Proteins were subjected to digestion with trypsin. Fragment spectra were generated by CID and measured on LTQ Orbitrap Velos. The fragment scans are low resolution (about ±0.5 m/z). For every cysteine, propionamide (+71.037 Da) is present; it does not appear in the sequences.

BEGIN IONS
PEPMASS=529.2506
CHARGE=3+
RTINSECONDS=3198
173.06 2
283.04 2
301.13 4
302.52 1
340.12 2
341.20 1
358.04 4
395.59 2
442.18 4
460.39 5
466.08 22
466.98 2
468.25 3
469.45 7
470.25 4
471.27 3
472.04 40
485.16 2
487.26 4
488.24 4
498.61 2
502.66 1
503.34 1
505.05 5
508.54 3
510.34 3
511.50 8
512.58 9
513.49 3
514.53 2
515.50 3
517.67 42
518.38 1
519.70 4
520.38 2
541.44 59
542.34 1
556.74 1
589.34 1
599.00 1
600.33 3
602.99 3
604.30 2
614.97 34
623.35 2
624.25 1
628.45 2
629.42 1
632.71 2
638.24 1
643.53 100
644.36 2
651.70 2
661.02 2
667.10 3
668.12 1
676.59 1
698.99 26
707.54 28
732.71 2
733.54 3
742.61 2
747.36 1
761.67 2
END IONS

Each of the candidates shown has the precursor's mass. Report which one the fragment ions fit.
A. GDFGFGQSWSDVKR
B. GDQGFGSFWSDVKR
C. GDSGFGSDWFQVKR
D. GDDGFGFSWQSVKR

B, i.e. GDQGFGSFWSDVKR.

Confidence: firm
Labelled peaks:
173.06 → b(2)
301.13 → b(3)
340.12 → b(4)-H2O
358.04 → b(4)
466.08 → y(12)-H2O^3+
469.45 → y(7)^2+
472.04 → y(12)^3+
488.24 → b(5)-NH3
505.05 → b(5)
512.58 → y(8)^2+
541.44 → y(9)^2+
604.30 → y(5)
614.97 → y(10)^2+
643.53 → y(11)^2+
707.54 → y(12)^2+